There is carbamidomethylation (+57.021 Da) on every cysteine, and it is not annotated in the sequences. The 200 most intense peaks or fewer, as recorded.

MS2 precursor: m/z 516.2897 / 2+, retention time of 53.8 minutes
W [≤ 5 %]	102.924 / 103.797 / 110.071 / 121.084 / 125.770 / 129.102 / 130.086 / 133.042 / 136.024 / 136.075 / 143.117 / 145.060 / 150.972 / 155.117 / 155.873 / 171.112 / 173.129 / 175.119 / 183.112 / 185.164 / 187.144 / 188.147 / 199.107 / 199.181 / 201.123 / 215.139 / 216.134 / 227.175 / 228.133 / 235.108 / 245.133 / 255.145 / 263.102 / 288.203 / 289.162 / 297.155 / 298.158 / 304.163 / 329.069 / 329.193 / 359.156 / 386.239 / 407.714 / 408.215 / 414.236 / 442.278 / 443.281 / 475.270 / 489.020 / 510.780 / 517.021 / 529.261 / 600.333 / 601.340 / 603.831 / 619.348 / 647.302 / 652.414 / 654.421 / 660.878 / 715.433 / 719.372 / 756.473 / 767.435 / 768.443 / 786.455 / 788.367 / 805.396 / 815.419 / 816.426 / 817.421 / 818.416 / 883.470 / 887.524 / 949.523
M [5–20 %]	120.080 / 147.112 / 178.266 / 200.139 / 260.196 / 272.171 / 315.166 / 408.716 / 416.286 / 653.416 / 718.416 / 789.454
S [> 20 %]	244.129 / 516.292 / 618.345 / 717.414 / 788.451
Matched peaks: 147.112 y(1) +K, 260.196 y(2) +I, 416.286 y(4) +GV, 618.345 y(6) +SD, 717.414 y(7) +V, 788.451 y(8) +A, 887.524 y(9) +V, 145.060 b(2) +SG, 244.129 b(3) +V, 315.166 b(4) +A, 414.236 b(5) +V, 129.102 y(1)-H2O, 130.086 y(1)-NH3, 600.333 y(6)-H2O, 297.155 b(4)-H2O, 216.134 a(3), 386.239 a(5), 516.292 parent++, 143.117 VA-CO internal, 171.112 VA internal, 228.133 GVA internal, 359.156 VSDG internal, 245.133 b(3) isotope, 619.348 y(6) isotope, 718.416 y(7) isotope, 789.454 y(8) isotope
Proposed peptides:
* SGVAVSDGVIK - very strong
PTMs: none
Elemental formula: C44H78N12O16
Explained intensity: 61%
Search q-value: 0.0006
Protein: Cofilin 1 (A0A096P5B3)
Position in protein: 3-13
Termini: one end was not made by the enzyme
Order not shown by the fragments: S1-G2, S6-D7, G8-V9

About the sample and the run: The sample: organism: Papio (baboon). Protein cleavage by trypsin. The measurements used Orbitrap Fusion Lumos as the mass spectrometer and HCD for fragmentation.